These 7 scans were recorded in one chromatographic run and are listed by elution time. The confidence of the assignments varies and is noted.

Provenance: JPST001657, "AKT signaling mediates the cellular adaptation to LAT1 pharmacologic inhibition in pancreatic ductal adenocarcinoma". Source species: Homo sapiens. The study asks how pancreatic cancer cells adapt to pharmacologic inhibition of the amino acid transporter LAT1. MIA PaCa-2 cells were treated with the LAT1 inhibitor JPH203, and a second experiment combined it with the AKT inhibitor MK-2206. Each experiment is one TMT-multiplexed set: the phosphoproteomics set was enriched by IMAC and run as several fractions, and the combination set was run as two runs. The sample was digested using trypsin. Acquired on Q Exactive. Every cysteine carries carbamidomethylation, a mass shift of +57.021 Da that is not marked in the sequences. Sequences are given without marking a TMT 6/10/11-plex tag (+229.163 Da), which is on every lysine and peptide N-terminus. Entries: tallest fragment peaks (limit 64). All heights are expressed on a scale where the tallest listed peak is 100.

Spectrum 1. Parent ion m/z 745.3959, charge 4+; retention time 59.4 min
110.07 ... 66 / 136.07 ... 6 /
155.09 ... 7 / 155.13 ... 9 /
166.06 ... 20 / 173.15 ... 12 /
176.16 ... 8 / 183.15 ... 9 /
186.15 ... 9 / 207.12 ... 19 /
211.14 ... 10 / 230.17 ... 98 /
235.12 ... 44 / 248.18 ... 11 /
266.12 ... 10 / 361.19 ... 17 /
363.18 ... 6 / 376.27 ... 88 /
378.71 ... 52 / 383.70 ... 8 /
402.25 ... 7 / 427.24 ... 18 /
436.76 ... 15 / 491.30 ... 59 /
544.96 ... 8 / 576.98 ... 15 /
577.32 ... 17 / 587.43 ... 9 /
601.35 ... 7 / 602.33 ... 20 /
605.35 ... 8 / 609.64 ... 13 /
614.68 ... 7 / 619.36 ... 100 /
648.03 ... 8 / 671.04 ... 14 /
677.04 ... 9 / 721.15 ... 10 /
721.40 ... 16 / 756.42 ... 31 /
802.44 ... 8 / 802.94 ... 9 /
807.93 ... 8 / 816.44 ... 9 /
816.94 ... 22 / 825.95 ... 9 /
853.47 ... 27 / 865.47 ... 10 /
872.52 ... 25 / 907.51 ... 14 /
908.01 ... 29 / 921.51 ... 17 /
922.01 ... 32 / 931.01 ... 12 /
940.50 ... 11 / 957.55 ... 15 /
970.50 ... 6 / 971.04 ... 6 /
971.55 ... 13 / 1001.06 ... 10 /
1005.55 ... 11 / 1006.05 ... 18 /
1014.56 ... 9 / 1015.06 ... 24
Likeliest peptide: KSES[Phospho]PFRETEPLVSPHQDK (confidence 95%)
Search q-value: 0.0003
Order taken from the database: S2-E3, P5-P11, L12-V13
Labelled peaks:
376.27  y1+
491.30  y2+
619.36  y3+
756.42  y4+
378.71  y4++
853.47  y5+
427.24  y5++
940.50  y6+
587.43  b1+
402.25  b3++
970.50  b4+
609.64  b11+++
601.35  y3-H2O+
602.33  y3-NH3+
872.52  b4-H3PO4+
436.76  b4-H3PO4++
816.44  b10-H3PO4++
921.51  b12-H3PO4++
971.04  b13-H3PO4++
1014.56  b14-H3PO4++
183.15  PL-CO internal
207.12  PH-CO internal
211.14  PL internal
235.12  PH internal
266.12  HQ internal
363.18  PHQ internal
110.07  imm H
230.17  tag ion
922.01  b12-H3PO4++ M+1

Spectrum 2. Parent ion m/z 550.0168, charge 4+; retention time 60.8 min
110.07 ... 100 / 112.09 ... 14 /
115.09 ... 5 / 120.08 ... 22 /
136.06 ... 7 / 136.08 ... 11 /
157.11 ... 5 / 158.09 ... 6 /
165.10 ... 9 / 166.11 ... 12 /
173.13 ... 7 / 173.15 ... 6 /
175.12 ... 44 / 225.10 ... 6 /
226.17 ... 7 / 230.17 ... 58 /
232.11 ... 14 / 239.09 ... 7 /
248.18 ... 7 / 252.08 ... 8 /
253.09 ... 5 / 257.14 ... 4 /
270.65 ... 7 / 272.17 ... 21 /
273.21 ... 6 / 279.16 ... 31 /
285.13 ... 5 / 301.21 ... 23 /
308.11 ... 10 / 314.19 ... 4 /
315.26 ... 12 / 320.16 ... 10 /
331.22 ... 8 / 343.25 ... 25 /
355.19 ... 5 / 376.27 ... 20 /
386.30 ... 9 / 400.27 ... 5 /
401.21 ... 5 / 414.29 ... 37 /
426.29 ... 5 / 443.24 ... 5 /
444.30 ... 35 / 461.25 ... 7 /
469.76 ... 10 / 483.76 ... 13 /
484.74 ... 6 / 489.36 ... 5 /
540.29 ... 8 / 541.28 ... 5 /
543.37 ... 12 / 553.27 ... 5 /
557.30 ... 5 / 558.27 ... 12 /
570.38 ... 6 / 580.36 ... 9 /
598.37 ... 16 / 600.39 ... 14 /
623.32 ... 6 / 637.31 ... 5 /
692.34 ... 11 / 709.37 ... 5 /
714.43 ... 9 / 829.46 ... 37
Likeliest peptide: ITVGNDHFCVST[Phospho]PERR (confidence 70%) or ITVGNDHFCVS[Phospho]TPERR (confidence 30%)
The doubt is over which residue is modified.
Labelled peaks, taking the likeliest candidate:
175.12  y1+
331.22  y2+
166.11  y2++
279.16  y4++
343.25  b1+
444.30  b2+
543.37  b3+
600.39  b4+
714.43  b5+
829.46  b6+
483.76  b7++
557.30  b8++
637.31  b9++
157.11  y1-H2O+
158.09  y1-NH3+
314.19  y2-NH3+
443.24  y3-NH3+
540.29  y4-NH3+
270.65  y4-NH3++
426.29  b2-H2O+
315.26  a1+
225.10  DH-CO internal
253.09  DH internal
257.14  HF-CO internal
285.13  HF internal
308.11  FC internal
110.07  imm H
112.09  imm R-NH3
120.08  imm F
230.17  tag ion

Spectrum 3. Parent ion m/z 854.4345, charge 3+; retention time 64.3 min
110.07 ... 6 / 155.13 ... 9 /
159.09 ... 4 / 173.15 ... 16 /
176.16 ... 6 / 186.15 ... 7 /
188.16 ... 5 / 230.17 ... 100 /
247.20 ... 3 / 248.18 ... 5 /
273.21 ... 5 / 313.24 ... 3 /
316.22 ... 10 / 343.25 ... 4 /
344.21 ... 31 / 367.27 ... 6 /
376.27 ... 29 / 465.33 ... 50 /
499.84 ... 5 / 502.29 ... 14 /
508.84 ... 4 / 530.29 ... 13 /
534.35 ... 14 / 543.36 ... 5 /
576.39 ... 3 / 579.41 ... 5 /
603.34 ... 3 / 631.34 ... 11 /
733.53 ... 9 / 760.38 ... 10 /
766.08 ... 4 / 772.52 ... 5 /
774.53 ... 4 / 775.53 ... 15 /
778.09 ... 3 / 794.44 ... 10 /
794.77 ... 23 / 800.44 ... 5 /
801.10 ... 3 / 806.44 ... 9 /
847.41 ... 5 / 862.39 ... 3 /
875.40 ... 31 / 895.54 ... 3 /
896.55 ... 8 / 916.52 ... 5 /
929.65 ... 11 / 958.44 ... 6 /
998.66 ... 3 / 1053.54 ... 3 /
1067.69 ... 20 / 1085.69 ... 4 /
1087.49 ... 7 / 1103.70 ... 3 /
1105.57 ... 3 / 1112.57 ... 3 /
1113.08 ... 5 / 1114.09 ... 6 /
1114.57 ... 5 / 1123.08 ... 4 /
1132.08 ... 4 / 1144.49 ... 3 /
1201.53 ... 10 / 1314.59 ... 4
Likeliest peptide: NWTEDM[Oxidation]EGGISS[Phospho]PVKK (confidence 95%)
Order taken from the database: M6-S12, P13-V14
Labelled peaks:
376.27  y1+
733.53  y2+
367.27  y2++
929.65  y4+
465.33  y4++
344.21  b1+
530.29  b2+
631.34  b3+
760.38  b4+
875.40  b5+
499.84  y5-H3PO4++
543.36  y6-H3PO4++
958.44  b6-CH4SO+
1087.49  b7-CH4SO+
1201.53  b9-CH4SO+
316.22  a1+
502.29  a2+
603.34  a3+
847.41  a5+
159.09  imm W
230.17  tag ion

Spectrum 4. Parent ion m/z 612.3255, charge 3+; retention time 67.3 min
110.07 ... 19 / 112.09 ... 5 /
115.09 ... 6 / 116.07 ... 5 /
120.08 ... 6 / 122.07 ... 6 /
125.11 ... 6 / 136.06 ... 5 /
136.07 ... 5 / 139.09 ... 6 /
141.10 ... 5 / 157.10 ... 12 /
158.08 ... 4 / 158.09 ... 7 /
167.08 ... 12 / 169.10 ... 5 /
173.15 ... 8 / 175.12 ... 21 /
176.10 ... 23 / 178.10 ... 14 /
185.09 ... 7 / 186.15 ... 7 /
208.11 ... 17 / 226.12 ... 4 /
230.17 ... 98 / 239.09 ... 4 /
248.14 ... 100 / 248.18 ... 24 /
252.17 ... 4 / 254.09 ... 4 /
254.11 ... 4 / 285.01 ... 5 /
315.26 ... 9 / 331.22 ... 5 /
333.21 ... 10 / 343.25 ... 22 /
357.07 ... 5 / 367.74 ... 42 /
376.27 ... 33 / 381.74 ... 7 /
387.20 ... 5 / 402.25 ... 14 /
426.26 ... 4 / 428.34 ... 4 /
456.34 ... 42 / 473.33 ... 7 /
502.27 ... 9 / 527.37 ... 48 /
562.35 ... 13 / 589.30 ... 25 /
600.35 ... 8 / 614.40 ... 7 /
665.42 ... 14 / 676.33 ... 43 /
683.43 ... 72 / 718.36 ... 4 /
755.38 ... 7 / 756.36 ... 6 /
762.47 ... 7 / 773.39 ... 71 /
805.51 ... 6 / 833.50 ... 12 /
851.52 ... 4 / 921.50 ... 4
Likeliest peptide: LLASS[Phospho]PALPSSGAQAR (confidence 98%)
Order taken from the database: S5-L8, G12-A15
Labelled peaks:
175.12  y1+
502.27  y5+
589.30  y6+
676.33  y7+
773.39  y8+
387.20  y8++
343.25  b1+
456.34  b2+
527.37  b3+
614.40  b4+
158.09  y1-NH3+
755.38  y8-H2O+
756.36  y8-NH3+
683.43  b5-H3PO4+
851.52  b7-H3PO4+
315.26  a1+
428.34  a2+
112.09  imm R-NH3
230.17  tag ion

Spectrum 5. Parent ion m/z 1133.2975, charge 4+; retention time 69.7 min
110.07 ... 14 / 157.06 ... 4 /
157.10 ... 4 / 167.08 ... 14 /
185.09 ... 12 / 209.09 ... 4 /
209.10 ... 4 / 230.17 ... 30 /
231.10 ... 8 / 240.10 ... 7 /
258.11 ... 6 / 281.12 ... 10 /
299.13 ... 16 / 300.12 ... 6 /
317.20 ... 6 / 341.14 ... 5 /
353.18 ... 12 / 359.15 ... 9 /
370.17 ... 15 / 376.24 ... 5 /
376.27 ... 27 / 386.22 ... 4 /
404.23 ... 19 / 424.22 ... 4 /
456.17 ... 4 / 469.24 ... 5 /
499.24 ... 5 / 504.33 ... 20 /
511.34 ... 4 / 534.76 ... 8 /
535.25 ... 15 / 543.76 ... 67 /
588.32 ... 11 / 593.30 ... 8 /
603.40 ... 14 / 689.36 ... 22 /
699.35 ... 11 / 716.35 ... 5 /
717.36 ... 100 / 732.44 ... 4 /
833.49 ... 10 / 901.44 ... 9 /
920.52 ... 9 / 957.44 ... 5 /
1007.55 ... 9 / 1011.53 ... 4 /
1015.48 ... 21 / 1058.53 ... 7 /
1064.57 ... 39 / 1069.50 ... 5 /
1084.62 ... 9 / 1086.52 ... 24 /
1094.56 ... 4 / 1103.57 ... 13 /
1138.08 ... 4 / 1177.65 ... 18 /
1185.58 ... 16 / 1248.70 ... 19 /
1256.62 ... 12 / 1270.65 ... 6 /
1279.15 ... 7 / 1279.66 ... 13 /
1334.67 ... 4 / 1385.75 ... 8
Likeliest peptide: SSPSEPSNAVASSSTEQPSVS[Phospho]PSSSVFSQHAIGSSTEVQK (confidence 40%) or SSPSEPSNAVASSSTEQPSVSPSSS[Phospho]VFSQHAIGSSTEVQK (confidence 10%) or SSPSEPSNAVASSSTEQPS[Phospho]VSPSSSVFSQHAIGSSTEVQK (confidence 10%) or SSPSEPSNAVASSSTEQPSVSPS[Phospho]SSVFSQHAIGSSTEVQK (confidence 10%) or something unlisted (confidence 30%)
The doubt is over which residue is modified.
Labelled peaks, taking the likeliest candidate:
376.27  y1+
504.33  y2+
603.40  y3+
732.44  y4+
833.49  y5+
920.52  y6+
1007.55  y7+
1064.57  y8+
1177.65  y9+
1248.70  y10+
1385.75  y11+
317.20  b1+
404.23  b2+
588.32  b4+
717.36  b5+
901.44  b7+
1015.48  b8+
1086.52  b9+
1185.58  b10+
1256.62  b11+
1279.15  y23-H3PO4++
386.22  b2-H2O+
699.35  b5-H2O+
1069.50  b9-NH3+
376.24  a2+
689.36  a5+
1058.53  a9+
157.10  SP-CO internal
167.08  SP-H2O internal
185.09  SP internal
209.10  HA internal
231.10  TE internal
240.10  EQ-H2O internal
258.11  EQ internal
281.12  PSN-H2O internal
299.13  PSN internal
341.14  TEQ-H2O internal
359.15  TEQ internal
370.17  PSNA internal
469.24  PSNAV internal
110.07  imm H
230.17  tag ion
1279.66  y23-H3PO4++ M+1

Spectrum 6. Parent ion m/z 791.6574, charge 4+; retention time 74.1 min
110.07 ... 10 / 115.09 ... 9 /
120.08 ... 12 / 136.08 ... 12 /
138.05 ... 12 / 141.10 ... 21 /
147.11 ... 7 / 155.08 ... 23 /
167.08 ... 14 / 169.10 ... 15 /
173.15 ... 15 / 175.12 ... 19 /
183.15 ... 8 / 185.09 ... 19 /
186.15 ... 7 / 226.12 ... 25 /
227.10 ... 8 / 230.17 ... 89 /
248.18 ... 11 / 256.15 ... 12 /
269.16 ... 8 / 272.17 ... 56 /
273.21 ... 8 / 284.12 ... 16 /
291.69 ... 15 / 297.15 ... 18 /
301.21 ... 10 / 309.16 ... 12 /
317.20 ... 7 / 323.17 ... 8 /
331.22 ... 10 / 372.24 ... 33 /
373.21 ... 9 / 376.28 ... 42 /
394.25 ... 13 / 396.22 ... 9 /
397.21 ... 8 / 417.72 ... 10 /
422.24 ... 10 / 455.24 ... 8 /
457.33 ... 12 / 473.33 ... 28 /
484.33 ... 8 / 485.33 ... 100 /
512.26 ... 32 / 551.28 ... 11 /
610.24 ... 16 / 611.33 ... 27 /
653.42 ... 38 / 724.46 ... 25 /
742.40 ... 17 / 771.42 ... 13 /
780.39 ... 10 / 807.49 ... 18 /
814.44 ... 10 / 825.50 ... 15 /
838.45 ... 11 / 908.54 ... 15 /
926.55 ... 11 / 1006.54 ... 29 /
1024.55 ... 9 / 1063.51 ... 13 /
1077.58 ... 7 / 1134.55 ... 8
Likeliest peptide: AALPAATTPGPGLETAGPADAPAGAVVGGGS[Phospho]PR (confidence 90%)
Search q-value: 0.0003
Order taken from the database: P4-A5, P9-V27, G28-S31
Labelled peaks:
175.12  y1+
272.17  y2+
610.24  y6+
301.21  b1+
372.24  b2+
485.33  b3+
653.42  b5+
724.46  b6+
825.50  b7+
926.55  b8+
455.24  y5-H3PO4+
512.26  y6-H3PO4+
611.33  y7-H3PO4+
838.45  y10-H3PO4+
1006.54  y12-H3PO4+
1077.58  y13-H3PO4+
807.49  b7-H2O+
908.54  b8-H2O+
273.21  a1+
457.33  a3+
141.10  PA-CO internal
155.08  PG internal
169.10  PA internal
226.12  AGP internal
284.12  PAD internal
297.15  AGPA internal
309.16  PGPG internal
396.22  PAGAV internal
397.21  PGLE internal
422.24  PGPGL internal
551.28  PGPGLE internal
230.17  tag ion

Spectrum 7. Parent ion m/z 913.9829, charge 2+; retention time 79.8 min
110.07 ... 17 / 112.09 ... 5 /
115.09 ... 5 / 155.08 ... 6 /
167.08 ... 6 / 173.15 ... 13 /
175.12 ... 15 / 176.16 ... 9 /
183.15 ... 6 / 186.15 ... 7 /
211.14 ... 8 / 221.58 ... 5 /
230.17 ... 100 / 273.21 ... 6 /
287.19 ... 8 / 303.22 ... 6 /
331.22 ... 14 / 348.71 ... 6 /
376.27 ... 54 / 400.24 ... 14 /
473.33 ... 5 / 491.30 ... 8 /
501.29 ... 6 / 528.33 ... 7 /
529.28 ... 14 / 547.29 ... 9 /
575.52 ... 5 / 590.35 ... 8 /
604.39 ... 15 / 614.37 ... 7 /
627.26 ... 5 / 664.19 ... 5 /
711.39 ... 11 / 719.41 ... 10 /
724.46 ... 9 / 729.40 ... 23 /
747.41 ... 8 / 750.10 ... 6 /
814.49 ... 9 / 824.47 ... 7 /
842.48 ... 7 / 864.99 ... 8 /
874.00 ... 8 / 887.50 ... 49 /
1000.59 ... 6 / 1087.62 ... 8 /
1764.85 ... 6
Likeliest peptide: TS[Phospho]EISIPADLDK (confidence 95%)
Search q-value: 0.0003
Order taken from the database: S2-E3, P7-A8
Labelled peaks:
376.27  y1+
491.30  y2+
604.39  y3+
719.41  y4+
887.50  y6+
1000.59  y7+
1087.62  y8+
331.22  b1+
627.26  b3+
400.24  b2-H3PO4+
529.28  b3-H3PO4+
729.40  b5-H3PO4+
842.48  b6-H3PO4+
303.22  a1+
864.99  prec-H3PO4++
183.15  IP-CO internal
211.14  IP internal
230.17  tag ion